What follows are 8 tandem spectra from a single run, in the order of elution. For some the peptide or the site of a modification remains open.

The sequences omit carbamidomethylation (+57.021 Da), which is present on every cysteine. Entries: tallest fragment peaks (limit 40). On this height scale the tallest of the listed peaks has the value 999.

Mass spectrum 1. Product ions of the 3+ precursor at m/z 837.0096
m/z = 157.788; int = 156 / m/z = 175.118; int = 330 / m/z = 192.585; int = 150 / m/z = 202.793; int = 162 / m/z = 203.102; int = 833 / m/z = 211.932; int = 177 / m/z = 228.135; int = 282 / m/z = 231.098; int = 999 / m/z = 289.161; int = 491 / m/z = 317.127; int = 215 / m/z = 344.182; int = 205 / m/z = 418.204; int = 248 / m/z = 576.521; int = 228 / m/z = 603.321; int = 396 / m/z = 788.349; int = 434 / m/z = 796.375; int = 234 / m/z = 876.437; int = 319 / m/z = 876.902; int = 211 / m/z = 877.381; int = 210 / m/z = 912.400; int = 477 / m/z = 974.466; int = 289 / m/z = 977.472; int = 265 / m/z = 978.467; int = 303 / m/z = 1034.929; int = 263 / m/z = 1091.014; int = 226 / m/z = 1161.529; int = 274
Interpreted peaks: y(1) = 175.12, y(2) = 289.16, y(3) = 418.20, y(5) = 603.32, y(7) = 876.44, y(8) = 977.47, b(2) = 231.10, b(3) = 344.18, y(10)-H3PO4 = 1161.53, a(2) = 203.10, int LN = 228.14, int NMA = 317.13, y(8) isotope = 978.47
Rank 1: TELNMACNSTQS[+79.9663]DTCLGKENR
P(correct): 0.75
Alternatives: TELNMACNS[+79.9663]TQSDTCLGKENR (0.10); TELNMACNST[+79.9663]QSDTCLGKENR (0.10); TELNMACNSTQSDT[+79.9663]CLGKENR (0.05)
Localization is not certain.

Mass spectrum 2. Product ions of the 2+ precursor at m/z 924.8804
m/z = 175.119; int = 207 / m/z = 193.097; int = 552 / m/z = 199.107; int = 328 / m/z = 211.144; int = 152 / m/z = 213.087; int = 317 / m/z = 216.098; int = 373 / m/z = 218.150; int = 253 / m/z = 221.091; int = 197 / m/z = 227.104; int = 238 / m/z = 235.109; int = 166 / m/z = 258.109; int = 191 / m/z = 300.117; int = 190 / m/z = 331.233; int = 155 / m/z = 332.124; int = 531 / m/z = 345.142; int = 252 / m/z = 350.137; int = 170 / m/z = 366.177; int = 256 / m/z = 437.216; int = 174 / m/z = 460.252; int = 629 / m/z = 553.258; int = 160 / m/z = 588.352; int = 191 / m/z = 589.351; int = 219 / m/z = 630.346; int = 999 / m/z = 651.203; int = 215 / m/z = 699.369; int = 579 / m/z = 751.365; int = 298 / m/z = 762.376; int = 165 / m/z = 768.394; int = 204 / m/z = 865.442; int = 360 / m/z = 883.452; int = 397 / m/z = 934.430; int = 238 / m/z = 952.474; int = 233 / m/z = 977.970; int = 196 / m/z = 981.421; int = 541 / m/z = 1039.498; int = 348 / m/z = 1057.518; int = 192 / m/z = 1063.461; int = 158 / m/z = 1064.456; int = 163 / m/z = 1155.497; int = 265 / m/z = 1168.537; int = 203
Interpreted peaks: y(2) = 218.15, y(3) = 331.23, y(6) = 630.35, y(9) = 981.42, y(11) = 1155.50, b(3) = 350.14, y(7)-H3PO4 = 699.37, y(9)-H3PO4 = 883.45, y(11)-H3PO4 = 1057.52, b(3)-H2O = 332.12, int PSD = 300.12, int SQE = 345.14, int PSS[+79.9663]PSD = 651.20
Rank 1: DSFSQESSPSS[+79.9663]PSDLAK
P(correct): 0.85
Alternatives: DSFSQESSPS[+79.9663]SPSDLAK (0.05)
Localization is not certain.

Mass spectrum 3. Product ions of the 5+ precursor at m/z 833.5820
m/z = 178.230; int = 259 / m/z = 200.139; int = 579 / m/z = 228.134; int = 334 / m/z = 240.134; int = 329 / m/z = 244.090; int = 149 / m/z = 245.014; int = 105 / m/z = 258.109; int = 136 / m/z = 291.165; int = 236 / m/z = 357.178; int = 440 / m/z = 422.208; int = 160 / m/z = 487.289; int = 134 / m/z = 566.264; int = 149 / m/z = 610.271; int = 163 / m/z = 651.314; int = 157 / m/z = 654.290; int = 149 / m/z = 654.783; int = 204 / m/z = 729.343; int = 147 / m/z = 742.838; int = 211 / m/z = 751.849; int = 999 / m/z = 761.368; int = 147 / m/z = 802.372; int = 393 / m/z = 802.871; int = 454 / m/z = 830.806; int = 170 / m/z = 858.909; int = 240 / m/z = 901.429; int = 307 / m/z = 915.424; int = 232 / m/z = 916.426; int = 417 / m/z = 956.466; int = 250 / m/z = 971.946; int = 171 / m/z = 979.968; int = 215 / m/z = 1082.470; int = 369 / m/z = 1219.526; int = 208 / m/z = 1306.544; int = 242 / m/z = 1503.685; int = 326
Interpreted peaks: y(3) = 291.17, y(4) = 422.21, y(6) = 651.31, y(10) = 1082.47, y(11) = 1219.53, y(11)++ = 610.27, y(14)++ = 751.85, y(15)++ = 802.37, y(16)++ = 858.91, y(17)++ = 916.43, b(2) = 228.13, b(3) = 357.18, b(9) = 956.47, b(17)++ = 915.42, y(14)-H2O++ = 742.84, y(18)-NH3++ = 971.95, b(15)-H3PO4++ = 761.37, a(2) = 200.14, int QD = 244.09, y(15)++ isotope = 802.87
Rank 1: NIEKPTGTDPAGRDS[+79.9663]PIQSCQDLTPVSHSQSETQMGSK
P(correct): 0.85

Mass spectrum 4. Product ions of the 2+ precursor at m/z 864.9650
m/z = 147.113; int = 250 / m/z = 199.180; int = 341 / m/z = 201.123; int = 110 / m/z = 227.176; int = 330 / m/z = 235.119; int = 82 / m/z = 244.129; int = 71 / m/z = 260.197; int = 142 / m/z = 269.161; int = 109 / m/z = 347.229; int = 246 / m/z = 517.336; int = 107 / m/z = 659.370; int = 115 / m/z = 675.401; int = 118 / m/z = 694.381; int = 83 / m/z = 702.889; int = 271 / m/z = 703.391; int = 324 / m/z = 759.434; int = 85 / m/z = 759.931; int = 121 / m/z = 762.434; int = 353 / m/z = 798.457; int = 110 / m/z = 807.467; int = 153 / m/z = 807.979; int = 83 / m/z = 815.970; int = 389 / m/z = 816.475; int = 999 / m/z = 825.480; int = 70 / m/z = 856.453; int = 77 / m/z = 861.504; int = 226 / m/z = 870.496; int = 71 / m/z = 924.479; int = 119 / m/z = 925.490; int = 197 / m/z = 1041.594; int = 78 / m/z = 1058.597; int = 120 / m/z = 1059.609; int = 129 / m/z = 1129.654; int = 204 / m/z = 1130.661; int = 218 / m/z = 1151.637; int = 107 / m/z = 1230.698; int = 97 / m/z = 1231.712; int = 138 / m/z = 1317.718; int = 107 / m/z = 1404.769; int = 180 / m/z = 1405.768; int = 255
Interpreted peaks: y(1) = 147.11, y(2) = 260.20, y(3) = 347.23, y(5) = 517.34, y(7) = 675.40, y(8) = 762.43, y(9) = 861.50, b(2) = 227.18, y(12)-H3PO4 = 1129.65, y(13)-H3PO4 = 1230.70, y(14)-H3PO4++ = 659.37, y(15)-H3PO4 = 1404.77, y(15)-H3PO4++ = 702.89, y(16)-H3PO4++ = 759.43, a(2) = 199.18, parent-H3PO4++ = 815.97, parent-NH3++ = 856.45, int LS = 201.12, y(15)-H3PO4++ isotope = 703.39, y(16)-H3PO4++ isotope = 759.93, y(12)-H3PO4 isotope = 1130.66, y(13)-H3PO4 isotope = 1231.71, y(15)-H3PO4 isotope = 1405.77
Rank 1: ILSSTAS[+79.9663]KVSSAGLSLK
P(correct): 0.75
Alternatives: ILSST[+79.9663]ASKVSSAGLSLK (0.15); ILSS[+79.9663]TASKVSSAGLSLK (0.05)
Localization is not certain.

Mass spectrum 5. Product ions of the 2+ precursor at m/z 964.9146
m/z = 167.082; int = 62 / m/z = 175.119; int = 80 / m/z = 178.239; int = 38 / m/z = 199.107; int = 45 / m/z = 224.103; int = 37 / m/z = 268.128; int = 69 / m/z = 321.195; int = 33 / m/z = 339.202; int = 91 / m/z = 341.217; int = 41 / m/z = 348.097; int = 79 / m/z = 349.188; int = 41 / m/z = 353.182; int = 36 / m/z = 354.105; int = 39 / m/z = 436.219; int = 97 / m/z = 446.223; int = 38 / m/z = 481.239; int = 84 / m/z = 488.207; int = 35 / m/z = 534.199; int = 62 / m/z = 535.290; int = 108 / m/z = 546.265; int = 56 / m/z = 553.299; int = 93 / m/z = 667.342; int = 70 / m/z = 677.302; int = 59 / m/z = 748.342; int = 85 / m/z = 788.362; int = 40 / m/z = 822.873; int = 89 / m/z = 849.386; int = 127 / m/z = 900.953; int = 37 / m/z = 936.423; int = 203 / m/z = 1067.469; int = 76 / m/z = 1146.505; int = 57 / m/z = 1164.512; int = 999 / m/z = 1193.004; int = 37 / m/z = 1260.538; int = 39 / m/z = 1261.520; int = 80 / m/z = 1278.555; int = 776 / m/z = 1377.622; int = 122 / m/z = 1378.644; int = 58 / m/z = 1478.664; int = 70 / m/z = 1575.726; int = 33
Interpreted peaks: y(1) = 175.12, y(4) = 546.27, y(5) = 677.30, y(6) = 748.34, y(7) = 849.39, y(8) = 936.42, y(9) = 1067.47, y(10) = 1164.51, y(11) = 1278.56, y(12) = 1377.62, y(13) = 1478.66, y(14) = 1575.73, y(14)++ = 788.36, b(3) = 354.11, y(10)-H2O = 1146.51, y(11)-H2O = 1260.54, y(11)-NH3 = 1261.52, y(15)-H3PO4++ = 822.87, b(4)-H3PO4 = 353.18, b(5)-H2O = 534.20, b(6)-H3PO4 = 553.30, b(7)-H3PO4 = 667.34, int PT = 199.11
Rank 1: SVS[+79.9663]PTVNPMSTAMQNER
P(correct): 0.95

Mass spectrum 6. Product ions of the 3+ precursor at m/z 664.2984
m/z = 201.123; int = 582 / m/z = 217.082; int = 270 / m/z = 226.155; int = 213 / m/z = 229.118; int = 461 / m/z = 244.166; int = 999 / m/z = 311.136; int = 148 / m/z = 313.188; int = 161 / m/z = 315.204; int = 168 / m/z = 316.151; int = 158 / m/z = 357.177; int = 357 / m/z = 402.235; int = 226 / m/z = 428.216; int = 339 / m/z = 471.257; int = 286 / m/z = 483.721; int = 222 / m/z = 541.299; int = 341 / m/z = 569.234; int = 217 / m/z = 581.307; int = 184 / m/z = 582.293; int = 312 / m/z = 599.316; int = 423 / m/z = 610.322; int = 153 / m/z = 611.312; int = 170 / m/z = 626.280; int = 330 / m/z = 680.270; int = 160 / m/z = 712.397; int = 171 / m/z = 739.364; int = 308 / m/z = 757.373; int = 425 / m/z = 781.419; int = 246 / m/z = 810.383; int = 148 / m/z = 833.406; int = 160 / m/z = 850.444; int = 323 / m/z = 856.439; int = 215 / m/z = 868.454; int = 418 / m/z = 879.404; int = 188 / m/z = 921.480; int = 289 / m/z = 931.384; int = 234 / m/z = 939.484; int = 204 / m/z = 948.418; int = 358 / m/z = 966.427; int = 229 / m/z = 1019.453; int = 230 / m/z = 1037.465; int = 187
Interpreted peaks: y(2) = 244.17, y(3) = 315.20, y(4) = 402.24, y(5) = 569.23, y(7) = 810.38, b(2) = 229.12, b(3) = 357.18, b(4) = 428.22, b(5) = 541.30, b(7) = 757.37, b(8) = 856.44, y(2)-H2O = 226.16, y(5)-H3PO4 = 471.26, y(6)-H3PO4 = 599.32, y(6)-NH3 = 680.27, y(7)-H3PO4 = 712.40, y(8)-H2O = 879.40, y(9)-H3PO4 = 966.43, y(9)-H3PO4++ = 483.72, y(10)-H3PO4 = 1037.47, b(6)-H2O = 610.32, b(7)-H2O = 739.36, a(2) = 201.12, int SE = 217.08, int QAL = 313.19, int SEV = 316.15
Rank 1: VEQALSEVAS[+79.9663]SLQS[+79.9663]SAPK
P(correct): 0.55
Alternatives: VEQALSEVASS[+79.9663]LQS[+79.9663]SAPK (0.35)
Localization is not certain.

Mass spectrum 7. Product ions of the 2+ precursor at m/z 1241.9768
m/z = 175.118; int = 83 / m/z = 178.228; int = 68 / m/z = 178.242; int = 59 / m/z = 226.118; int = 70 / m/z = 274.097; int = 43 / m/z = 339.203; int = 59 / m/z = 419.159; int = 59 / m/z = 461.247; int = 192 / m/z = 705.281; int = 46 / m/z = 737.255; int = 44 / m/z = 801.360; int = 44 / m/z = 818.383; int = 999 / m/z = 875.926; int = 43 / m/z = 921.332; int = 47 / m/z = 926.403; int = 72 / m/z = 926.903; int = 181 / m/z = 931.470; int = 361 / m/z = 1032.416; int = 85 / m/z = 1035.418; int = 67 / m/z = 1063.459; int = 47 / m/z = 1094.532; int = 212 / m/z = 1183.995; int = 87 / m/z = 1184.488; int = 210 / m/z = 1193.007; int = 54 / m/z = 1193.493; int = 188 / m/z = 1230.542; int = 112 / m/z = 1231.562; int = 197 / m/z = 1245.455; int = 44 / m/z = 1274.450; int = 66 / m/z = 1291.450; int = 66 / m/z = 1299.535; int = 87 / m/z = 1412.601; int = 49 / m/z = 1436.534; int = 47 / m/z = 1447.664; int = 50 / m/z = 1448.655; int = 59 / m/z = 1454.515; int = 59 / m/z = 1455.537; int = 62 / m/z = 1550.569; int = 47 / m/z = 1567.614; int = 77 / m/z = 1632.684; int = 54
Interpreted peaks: y(1) = 175.12, y(4) = 461.25, y(7) = 818.38, y(8) = 931.47, y(9) = 1094.53, y(12) = 1447.66, b(4) = 419.16, y(7)-NH3 = 801.36, y(16)-H3PO4++ = 926.40, b(12)-H3PO4 = 1291.45, b(13)-H3PO4 = 1454.52, b(14)-H3PO4 = 1567.61, y(12) isotope = 1448.66
Rank 1: EMGTDGYS[+79.9663]DSEHYLPMEGQTR
P(correct): 0.85

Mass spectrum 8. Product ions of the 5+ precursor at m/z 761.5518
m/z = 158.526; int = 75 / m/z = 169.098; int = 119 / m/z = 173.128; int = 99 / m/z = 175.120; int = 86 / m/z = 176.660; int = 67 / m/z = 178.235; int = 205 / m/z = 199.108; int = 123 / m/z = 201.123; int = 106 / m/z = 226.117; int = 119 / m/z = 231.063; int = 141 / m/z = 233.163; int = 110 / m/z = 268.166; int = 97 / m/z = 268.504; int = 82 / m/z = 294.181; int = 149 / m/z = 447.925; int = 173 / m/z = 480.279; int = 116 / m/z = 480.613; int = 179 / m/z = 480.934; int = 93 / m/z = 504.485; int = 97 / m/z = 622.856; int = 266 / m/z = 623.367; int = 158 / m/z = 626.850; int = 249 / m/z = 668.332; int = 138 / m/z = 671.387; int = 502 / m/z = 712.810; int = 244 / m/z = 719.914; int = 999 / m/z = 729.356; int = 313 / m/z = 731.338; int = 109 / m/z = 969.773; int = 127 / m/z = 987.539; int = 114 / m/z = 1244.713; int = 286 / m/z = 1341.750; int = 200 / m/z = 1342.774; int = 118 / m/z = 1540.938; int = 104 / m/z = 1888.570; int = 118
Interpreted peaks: y(11) = 1244.71, y(11)++ = 622.86, y(12) = 1341.75, y(12)++ = 671.39, y(12)+++ = 447.93, y(13)++ = 719.91, y(13)+++ = 480.28, y(20)+++ = 729.36, b(2) = 201.12, b(7)-H3PO4 = 668.33, a(2) = 173.13, int PA = 169.10, int TP = 199.11, int DD = 231.06, int PAV = 268.17, int VPP = 294.18, y(13)+++ isotope = 480.61
Rank 1: TVSET[+79.9663]PAVPPVSEDEDDDDDATPPPVIAPRPEHTK
P(correct): 0.30
Alternatives: TVS[+79.9663]ETPAVPPVSEDEDDDDDATPPPVIAPRPEHTK (0.15); TVSETPAVPPVS[+79.9663]EDEDDDDDATPPPVIAPRPEHTK (0.05)
Localization is not certain.

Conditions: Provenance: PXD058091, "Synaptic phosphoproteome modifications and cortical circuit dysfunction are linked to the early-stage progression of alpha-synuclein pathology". Taxonomy: Mus musculus. Experimental condition: strain: C57; material: sensorimotor cortex homogenate; treatment: alpha-synuclein preformed fibrils; time: 3 months post-injection; extract: phosphopeptide enrichment (PolyMAC). Digestion enzyme: trypsin. The measurements used Orbitrap Fusion Lumos as the mass spectrometer and HCD for fragmentation.